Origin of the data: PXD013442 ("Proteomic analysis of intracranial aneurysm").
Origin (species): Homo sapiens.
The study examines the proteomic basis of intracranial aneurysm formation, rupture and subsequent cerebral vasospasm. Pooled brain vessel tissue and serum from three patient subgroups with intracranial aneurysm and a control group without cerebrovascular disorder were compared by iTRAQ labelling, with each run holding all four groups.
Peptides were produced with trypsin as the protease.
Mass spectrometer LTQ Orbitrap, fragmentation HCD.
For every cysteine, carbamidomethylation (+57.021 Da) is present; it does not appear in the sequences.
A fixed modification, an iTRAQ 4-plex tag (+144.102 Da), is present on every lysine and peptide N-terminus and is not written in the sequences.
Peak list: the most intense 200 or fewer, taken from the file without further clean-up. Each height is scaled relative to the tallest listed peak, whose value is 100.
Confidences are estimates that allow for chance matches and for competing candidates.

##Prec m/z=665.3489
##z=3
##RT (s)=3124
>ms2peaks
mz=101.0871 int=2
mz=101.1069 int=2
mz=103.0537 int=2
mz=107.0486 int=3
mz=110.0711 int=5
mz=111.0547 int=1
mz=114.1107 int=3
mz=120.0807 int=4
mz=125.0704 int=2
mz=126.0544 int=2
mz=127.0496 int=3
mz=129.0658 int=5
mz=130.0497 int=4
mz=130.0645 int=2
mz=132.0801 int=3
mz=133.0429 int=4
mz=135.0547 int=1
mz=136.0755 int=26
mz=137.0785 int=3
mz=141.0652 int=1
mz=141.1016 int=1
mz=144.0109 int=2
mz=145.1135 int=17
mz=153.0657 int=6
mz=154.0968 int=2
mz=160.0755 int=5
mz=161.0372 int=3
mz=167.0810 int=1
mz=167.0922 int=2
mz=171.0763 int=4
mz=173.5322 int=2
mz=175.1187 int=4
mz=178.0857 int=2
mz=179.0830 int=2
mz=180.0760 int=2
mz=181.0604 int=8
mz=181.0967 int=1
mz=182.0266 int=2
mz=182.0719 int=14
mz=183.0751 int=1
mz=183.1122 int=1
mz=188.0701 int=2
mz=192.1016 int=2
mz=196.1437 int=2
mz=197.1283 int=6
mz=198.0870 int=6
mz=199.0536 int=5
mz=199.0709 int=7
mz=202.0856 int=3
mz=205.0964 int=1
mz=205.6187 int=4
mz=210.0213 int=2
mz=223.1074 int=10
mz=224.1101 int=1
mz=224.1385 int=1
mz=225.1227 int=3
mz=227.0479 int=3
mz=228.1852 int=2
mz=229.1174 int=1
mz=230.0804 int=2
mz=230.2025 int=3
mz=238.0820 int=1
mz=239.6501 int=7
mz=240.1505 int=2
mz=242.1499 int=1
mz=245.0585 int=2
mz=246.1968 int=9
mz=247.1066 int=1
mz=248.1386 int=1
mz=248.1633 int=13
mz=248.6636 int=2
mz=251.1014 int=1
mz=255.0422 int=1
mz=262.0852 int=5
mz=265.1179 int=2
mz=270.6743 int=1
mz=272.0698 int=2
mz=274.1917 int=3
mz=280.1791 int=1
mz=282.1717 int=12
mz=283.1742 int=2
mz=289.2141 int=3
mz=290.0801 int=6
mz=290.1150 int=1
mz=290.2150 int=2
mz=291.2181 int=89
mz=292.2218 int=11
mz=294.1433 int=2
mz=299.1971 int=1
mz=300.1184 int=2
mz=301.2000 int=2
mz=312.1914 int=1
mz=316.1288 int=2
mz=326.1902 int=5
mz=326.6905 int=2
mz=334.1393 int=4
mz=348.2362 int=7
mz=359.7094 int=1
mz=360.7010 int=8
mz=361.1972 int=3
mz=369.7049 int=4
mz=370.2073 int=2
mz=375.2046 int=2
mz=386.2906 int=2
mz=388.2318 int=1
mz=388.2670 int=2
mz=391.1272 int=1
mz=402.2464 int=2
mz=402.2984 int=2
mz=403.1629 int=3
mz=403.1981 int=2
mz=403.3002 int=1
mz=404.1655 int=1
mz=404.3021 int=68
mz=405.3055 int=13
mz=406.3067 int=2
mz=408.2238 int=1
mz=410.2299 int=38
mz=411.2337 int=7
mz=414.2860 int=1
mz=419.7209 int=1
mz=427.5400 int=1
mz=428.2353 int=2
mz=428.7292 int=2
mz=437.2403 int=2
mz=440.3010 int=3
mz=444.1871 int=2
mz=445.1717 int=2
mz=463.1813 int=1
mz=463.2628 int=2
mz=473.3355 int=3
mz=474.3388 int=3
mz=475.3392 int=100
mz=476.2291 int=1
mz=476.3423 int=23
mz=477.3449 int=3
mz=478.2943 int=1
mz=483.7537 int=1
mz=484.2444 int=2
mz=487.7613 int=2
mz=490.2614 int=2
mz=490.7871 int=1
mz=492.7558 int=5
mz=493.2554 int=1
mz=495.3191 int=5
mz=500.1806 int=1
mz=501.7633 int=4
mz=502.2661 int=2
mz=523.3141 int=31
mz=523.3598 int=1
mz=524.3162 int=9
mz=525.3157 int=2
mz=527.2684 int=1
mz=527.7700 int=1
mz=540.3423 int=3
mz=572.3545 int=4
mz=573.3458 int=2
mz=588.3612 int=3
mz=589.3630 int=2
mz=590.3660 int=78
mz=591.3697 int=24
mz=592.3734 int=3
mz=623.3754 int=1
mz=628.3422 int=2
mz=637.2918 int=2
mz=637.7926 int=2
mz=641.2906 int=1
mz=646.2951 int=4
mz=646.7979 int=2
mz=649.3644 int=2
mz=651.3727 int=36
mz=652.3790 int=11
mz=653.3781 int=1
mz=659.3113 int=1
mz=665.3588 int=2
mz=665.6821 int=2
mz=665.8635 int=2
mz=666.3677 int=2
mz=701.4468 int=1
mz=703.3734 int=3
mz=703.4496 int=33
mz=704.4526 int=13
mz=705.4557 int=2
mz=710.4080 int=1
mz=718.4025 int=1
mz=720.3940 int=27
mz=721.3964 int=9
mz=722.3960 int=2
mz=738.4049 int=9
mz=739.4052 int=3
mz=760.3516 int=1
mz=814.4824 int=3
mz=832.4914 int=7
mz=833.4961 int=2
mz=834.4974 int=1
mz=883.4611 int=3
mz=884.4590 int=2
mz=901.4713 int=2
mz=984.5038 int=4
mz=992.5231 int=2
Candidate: HQIQSYTCEIDALK
Reliability: firm
Modified residues: only the fixed ones; Elemental formula: C81[13C]6H140N22[15N]2O27S; Mass error: +3.3 ppm; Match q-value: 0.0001; From protein: Desmin (DES, P17661); Residues: 326-339; Measured neutral mass: 1993.025 Da; Residues whose order the peaks leave open: none
Annotated peaks: 110.0711 H immonium; 114.1107 reporter ion; 133.0429 C(cam) immonium; 136.0755 Y immonium; 137.0785 Y immonium M+1; 205.6187 b2²⁺; 229.1174 internal-ID; 242.1499 internal-QI; 262.0852 internal-TC; 265.1179 internal-YT; 272.0698 internal-CE-H2O; 274.1917 y1-NH3; 282.1717 b1; 283.1742 b1 M+1; 290.0801 internal-CE; 291.2181 y1; 292.2218 y1 M+1; 326.1902 b4²⁺; 326.6905 b4²⁺ M+1; 360.7010 b5-H2O²⁺; 361.1972 b5-NH3²⁺; 369.7049 b5²⁺; 370.2073 b5²⁺ M+1; 386.2906 y2-H2O; 404.3021 y2; 405.3055 y2 M+1; 406.3067 y2 M+2; 410.2299 b2; 411.2337 b2 M+1; 475.3392 y3; 476.3423 y3 M+1; 477.3449 y3 M+2; 487.7613 y7-H2O²⁺; 492.7558 b7-H2O²⁺; 493.2554 b7-H2O²⁺ M+1; 495.3191 a3; 501.7633 b7²⁺; 502.2661 b7²⁺ M+1; 523.3141 b3; 524.3162 b3 M+1; 525.3157 b3 M+2; 572.3545 y4-H2O; 573.3458 y4-NH3; 590.3660 y4; 591.3697 y4 M+1; 592.3734 y4 M+2; 623.3754 a4; 637.2918 b9-H2O²⁺; 637.7926 b9-H2O²⁺ M+1; 646.2951 b9²⁺; 646.7979 b9²⁺ M+1; 651.3727 b4; 652.3790 b4 M+1; 653.3781 b4 M+2; 703.4496 y5; 704.4526 y5 M+1; 705.4557 y5 M+2; 710.4080 a5; 720.3940 b5-H2O; 721.3964 b5-H2O M+1; 722.3960 b5-H2O M+2; 738.4049 b5; 739.4052 b5 M+1; 760.3516 b11²⁺; 814.4824 y6-H2O; 832.4914 y6; 833.4961 y6 M+1; 834.4974 y6 M+2; 883.4611 b6-H2O; 884.4590 b6-H2O M+1; 901.4713 b6; 984.5038 b7-H2O; 992.5231 y7